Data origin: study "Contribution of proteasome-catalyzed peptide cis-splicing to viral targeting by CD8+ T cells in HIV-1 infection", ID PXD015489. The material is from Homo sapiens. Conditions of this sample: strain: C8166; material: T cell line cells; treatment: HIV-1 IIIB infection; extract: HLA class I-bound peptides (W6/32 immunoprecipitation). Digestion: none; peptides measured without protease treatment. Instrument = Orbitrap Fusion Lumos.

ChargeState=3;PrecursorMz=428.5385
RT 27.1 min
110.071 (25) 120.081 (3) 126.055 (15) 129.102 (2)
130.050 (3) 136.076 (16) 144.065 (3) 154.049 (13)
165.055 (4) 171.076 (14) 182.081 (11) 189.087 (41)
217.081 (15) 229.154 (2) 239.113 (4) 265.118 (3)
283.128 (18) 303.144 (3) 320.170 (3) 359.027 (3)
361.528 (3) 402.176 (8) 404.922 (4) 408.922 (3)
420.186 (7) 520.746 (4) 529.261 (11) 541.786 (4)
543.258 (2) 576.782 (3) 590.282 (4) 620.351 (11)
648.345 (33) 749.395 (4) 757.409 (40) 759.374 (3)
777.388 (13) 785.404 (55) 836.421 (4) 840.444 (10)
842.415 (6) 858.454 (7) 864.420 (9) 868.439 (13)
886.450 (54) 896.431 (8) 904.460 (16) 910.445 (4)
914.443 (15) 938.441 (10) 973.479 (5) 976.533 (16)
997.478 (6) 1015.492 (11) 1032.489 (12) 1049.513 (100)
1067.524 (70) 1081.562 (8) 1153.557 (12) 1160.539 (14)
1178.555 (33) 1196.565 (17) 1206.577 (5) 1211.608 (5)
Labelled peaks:
imm(H): 110.07
imm(Y): 136.08
y1: 182.08
a2: 189.09
b2: 217.08
internal HT: 239.11
y2-H2O: 265.12
y2: 283.13
internal YR: 320.17
y3-H2O: 402.18
y3: 420.19
b9-NH3^2+: 543.26
a7: 836.42
b7: 864.42
y7-H2O: 886.45
y7: 904.46
y8-H2O: 1049.51
y8: 1067.52
y9-H2O: 1178.56
y9: 1196.57
Top hit: SEYRQSLHTY - near certain
Molecular formula: C56H82N16O19; Error: -0.4 ppm; Matched intensity: 52%; Bond coverage: 6 of 9; Species: Homo sapiens; Order taken from the database: R4-L7